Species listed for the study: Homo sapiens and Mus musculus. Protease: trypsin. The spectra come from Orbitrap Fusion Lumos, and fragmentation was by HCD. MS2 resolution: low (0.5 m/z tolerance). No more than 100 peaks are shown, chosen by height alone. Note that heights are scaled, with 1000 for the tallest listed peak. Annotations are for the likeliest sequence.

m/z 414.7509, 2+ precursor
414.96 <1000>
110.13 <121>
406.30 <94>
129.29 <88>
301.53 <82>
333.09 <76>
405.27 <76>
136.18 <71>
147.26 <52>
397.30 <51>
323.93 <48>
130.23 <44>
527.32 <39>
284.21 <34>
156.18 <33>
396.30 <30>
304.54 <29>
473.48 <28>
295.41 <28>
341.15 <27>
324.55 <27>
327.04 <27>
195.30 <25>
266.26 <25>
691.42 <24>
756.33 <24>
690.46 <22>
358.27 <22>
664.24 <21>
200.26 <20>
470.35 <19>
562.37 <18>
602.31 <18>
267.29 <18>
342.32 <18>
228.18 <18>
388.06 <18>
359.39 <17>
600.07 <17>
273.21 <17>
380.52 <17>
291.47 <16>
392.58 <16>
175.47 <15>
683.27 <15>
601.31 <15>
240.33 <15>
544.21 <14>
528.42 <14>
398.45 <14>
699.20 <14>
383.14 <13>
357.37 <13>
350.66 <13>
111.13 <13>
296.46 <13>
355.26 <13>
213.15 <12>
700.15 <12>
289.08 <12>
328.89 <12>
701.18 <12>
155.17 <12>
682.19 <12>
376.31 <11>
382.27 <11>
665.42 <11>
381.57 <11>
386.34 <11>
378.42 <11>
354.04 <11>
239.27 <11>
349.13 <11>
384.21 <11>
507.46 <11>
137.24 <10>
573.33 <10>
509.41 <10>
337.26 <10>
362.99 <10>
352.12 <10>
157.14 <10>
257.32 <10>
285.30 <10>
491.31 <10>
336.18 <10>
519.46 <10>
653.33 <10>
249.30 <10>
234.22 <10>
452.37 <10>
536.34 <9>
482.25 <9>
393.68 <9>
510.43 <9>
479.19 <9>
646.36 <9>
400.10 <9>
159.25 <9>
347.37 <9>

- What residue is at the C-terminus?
  Residue: lysine (K).

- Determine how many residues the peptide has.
  9 residues in total.

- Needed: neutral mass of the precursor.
  The calculation (m/z − 1.00728) × 2 returns 827.487 Da.

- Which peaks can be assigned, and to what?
  y1-H2O: 129.29
y1: 147.26
a2: 200.26
b2: 228.18
y7^2 or y3: 301.53
y4: 358.27

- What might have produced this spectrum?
  KVVGSGGPK - 95%

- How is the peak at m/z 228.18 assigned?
  Peak at m/z 228.18, assigned b2: the first 2 residues (KV), charge 1+.

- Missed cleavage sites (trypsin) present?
  1 missed: after K1.

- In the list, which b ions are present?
  b2.

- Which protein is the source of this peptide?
  HEAT repeat-containing protein 1 (Heatr1, G3X9B1, Mus musculus), residues 1532 to 1540.